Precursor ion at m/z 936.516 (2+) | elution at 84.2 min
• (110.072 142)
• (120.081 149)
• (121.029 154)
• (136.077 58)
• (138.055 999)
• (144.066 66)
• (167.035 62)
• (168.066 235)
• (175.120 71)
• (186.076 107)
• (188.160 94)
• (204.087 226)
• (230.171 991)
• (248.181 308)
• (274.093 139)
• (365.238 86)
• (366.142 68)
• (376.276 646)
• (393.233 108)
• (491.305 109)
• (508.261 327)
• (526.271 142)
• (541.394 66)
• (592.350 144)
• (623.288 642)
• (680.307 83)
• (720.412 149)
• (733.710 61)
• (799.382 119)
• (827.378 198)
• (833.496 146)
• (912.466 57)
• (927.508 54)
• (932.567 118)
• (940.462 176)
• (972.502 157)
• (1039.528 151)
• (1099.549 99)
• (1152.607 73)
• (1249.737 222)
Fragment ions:
376.276  y1 +K(+229.16)
491.305  y2 +D
592.350  y3 +T
720.412  y4 +Q
833.496  y5 +I
932.567  y6 +V
1249.737  y9 +GFI
393.233  b1 +(+229.16)-Y
508.261  b2 +D
623.288  b3 +N(+0.98)
680.307  b4 +G
827.378  b5 +F
940.462  b6 +I
1039.528  b7 +V
1152.607  b8 +I
365.238  a1
799.382  a5
912.466  a6
927.508  prec-H2O^2
120.081  immonium F
136.077  immonium Y
230.171  cleaved tag
Likeliest peptide: (+229.16)-YDN(+0.98)GFIVIQTDK(+229.16)
ID confidence: confident, 99%
Elemental formula: C80[13C]8H136N16[15N]2O26 | Intensity explained: 60% | Protein's organism: Felis catus | Order not shown by the fragments: none

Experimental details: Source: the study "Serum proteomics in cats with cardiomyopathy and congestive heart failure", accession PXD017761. The sample derives from Felis catus. Proteins were cut into peptides with trypsin. Spectrometer: Q Exactive.